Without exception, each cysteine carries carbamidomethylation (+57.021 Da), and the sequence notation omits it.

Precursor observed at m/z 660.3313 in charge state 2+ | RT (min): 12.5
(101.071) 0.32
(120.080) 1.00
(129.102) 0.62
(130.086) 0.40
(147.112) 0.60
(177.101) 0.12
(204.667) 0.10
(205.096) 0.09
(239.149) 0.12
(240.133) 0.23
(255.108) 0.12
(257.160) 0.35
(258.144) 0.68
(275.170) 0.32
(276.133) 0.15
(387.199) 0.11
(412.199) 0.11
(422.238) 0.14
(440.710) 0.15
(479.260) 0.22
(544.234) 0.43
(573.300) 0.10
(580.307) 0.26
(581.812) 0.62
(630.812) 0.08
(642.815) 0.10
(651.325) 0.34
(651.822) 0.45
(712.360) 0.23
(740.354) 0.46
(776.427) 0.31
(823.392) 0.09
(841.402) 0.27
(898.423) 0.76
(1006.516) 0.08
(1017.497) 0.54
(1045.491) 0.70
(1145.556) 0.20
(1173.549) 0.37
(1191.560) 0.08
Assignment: [Acetyl]-DRTEPVTGFQK - 60%
Measured neutral mass: 1318.648 Da
Identified fragments:
Imm-Q 101.071
Imm-F 120.080
y1-H2O 129.102
y1-NH3 130.086
y1 147.112
int GF-CO 177.101
int GF 205.096
y2-H2O 257.160
y2-NH3 258.144
y2 275.170
int FQ 276.133
a3 387.199
b7-H2O^2+ 412.199
y3 422.238
b8-H2O^2+ 440.710
y4 479.260
b4 544.234
y10-NH3^2+ 573.300
y5 580.307
y10^2+ 581.812
precursor-H2O^2+ 651.325
precursor-NH3^2+ 651.822
a6 712.360
b6 740.354
y7 776.427
b7-H2O 823.392
b7 841.402
b8 898.423
y9 1006.516
a9 1017.497
b9 1045.491
a10 1145.556
b10 1173.549

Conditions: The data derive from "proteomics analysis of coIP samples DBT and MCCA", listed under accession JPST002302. The sample material stems from Mus musculus. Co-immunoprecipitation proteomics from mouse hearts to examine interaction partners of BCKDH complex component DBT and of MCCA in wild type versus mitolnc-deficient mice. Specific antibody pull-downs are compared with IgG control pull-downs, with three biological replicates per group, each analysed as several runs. Sample details: treatment: anti-DBT antibody pull-down. The digestion used trypsin. Which instrument and fragmentation? Q Exactive and HCD.